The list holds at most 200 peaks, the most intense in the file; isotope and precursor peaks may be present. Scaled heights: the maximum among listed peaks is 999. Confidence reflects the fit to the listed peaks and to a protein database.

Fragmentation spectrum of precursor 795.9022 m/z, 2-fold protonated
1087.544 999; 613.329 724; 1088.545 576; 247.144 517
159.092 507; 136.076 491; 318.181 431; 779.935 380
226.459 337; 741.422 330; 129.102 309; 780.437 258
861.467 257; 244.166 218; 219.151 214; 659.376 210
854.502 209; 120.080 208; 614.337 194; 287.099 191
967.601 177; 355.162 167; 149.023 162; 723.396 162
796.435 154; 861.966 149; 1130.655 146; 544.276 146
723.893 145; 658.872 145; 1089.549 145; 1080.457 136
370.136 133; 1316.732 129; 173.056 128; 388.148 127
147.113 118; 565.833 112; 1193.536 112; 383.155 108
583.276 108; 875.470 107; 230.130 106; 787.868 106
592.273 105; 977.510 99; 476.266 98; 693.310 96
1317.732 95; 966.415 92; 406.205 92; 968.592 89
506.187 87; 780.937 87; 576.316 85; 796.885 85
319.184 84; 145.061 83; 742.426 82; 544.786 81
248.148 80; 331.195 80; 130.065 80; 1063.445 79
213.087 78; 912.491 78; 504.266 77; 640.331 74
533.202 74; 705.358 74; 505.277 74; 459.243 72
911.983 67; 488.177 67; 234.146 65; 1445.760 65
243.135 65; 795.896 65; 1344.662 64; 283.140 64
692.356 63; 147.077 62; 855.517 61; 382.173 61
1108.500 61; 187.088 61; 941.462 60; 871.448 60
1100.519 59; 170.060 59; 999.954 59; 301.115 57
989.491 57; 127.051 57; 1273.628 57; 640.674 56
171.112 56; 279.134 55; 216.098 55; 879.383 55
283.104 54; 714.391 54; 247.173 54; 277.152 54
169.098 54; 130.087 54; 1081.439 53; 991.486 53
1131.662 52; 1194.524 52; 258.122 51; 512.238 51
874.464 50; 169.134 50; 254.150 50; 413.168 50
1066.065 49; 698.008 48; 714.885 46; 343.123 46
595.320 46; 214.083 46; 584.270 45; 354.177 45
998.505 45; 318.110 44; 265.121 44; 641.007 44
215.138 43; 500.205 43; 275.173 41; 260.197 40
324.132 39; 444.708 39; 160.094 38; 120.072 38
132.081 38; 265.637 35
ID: VFAWPDAEVAVMGAK (confident, 99%)
Mods: none
Monoisotopic mass: 1589.7912 Da
Mass error: -0.8 ppm
Bonds covered: 8 of 14
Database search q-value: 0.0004
Measured neutral mass: 1589.790 Da
Matched peaks:
  120.08 immonium F
  129.10 y1-18
  130.09 y1-17
  147.11 y1
  159.09 immonium W
  160.09 immonium W isotope
  219.15 a2
  247.14 b2
  248.15 b2 isotope
  275.17 y3
  318.18 b3
  319.18 b3 isotope
  413.17 internal PDAE
  476.27 a4
  504.27 b4
  505.28 y5
  512.24 internal PDAEV
  544.28 y11^2
  576.32 y6
  583.28 internal PDAEVA
  875.47 y9
  1087.54 y11
  1088.55 y11 isotope
  1089.55 y11 2nd isotope
  1273.63 y12
  1344.66 y13

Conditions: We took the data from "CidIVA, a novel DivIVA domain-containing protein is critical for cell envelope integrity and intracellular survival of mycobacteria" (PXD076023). The study examines the function of DivIVA-domain proteins of Mycobacterium smegmatis, here the interaction partners of Msm5083 in lipid biogenesis. Anti-FLAG immunoprecipitates from a strain expressing 3XFLAG-tagged Msm5083 and from a control strain carrying the empty 3XFLAG vector, both grown 12 h, were compared in four biological replicates each. Experimental condition: organism: Mycobacterium smegmatis; material: cell lysate immunoprecipitate; treatment: anti-FLAG pull-down; time: 12 h growth. The proteins underwent trypsin digestion. Spectra were recorded on orbitrap using HCD fragmentation.